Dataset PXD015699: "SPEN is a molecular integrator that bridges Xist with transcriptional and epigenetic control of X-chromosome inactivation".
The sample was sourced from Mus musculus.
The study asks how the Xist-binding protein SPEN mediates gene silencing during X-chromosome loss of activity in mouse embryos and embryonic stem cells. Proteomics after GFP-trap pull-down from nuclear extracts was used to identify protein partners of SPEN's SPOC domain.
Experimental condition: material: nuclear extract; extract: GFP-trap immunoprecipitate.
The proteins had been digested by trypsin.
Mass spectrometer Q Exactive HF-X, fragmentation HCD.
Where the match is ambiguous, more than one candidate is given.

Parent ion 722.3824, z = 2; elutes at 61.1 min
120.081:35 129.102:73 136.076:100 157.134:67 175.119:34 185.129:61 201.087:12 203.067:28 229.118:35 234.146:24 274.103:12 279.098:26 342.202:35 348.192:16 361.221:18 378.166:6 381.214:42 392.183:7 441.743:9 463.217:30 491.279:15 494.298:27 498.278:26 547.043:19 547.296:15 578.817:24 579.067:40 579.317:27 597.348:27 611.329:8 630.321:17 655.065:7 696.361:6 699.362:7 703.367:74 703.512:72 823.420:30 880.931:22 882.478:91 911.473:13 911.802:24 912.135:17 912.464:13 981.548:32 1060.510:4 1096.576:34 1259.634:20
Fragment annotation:
y1 175.119
y3 361.221
y4 498.278
y5 597.348
y8 882.478
y8++ 441.743
y9 981.548
y9++ 491.279
y10 1096.576
y11 1259.634
y11++ 630.321
b2 185.129
b3 348.192
b4 463.217
a2 157.134
int(DI) 229.118
int(YD) 279.098
int(YDV) 378.166
int(LYD) 392.183
immonium Y 136.076
Suggested sequence: ALYDVGDIVHSVR (prob. 99%)
PTMs: none
Formula: C64H102N18O20
Monoisotopic mass: 1442.7518 Da
Precursor mass error: -1.1 ppm
Matched intensity: 48%
Bond coverage: 8 of 12
Protein match: Lysine-specific demethylase 3A (Kdm3a, Q6PCM1)
Taxon: Mus musculus
Order not fixed by the main ion series: A1-L2, G6-I8, S11-V12